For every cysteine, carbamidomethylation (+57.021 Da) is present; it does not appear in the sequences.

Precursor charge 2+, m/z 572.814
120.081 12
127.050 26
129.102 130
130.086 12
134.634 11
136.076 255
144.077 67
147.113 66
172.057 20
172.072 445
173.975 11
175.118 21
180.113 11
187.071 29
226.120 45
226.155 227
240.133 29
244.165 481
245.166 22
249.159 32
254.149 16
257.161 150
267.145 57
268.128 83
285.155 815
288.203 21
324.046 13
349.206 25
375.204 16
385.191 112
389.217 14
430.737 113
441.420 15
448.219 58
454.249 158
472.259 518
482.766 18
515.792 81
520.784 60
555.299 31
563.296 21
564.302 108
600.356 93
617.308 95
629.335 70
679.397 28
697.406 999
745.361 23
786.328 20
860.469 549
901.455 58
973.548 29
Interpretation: NGLYPKPMPK
Certainty: 99%
Modified residues: none; Molecular formula: C53H85N13O13S; Calculated mass: 1143.6111 Da; Backbone bonds with an ion: 9 of 9; Taxon: Homo sapiens; Precursor neutral mass: 1143.613 Da; Order not shown by the fragments: none
What each peak is: y6 (697.406) | b3 (285.155) | y7 (860.469) | y4 (472.259) | y2 (244.165) | b2 (172.072) | imm(Y) (136.076) | y2-H2O (226.155) | y4-H2O (454.249) | a3 (257.161) | y1-H2O (129.102) | y7(2+) (430.737) | p-NH3(2+) (564.302) | y5 (600.356) | b3-NH3 (268.128) | y9(2+) (515.792) | a2 (144.077) | y1 (147.113) | b8 (901.455) | b4 (448.219) | b3-H2O (267.145) | y8 (973.548) | y6(2+) (349.206) | y3 (375.204) | internal-YPK (389.217) | y1-NH3 (130.086)

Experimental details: The material is from Homo sapiens. The protein sample was treated with trypsin for digestion. The spectra were recorded with HCD fragmentation.